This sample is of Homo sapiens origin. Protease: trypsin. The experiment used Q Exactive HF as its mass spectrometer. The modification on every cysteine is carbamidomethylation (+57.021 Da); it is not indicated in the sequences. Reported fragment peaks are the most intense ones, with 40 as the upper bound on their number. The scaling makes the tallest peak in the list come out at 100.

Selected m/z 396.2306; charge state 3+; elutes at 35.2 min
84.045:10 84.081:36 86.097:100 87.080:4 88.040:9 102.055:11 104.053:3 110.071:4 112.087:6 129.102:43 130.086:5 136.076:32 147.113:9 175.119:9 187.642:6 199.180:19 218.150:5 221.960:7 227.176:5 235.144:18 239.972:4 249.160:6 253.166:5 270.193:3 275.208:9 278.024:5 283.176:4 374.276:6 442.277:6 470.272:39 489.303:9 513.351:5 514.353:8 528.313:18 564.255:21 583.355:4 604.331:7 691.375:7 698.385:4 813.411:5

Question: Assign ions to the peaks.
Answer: 147.113 y1, 275.208 y2, 374.276 y3, 187.642 y3++, 489.303 y4, 604.331 y5, 270.193 b2, 470.272 b4, 583.355 b5, 698.385 b6, 813.411 b7, 129.102 y1-H2O, 130.086 y1-NH3, 253.166 b2-NH3, 283.176 b5-H2O++, 442.277 a4, 84.045 E-H2O immonium, 84.081 K-NH3 immonium, 86.097 L/I immonium, 88.040 D immonium, 102.055 E immonium, 112.087 R-NH3 immonium

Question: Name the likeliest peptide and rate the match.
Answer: LRAEIDN[Deamidated]VKK, probability 99%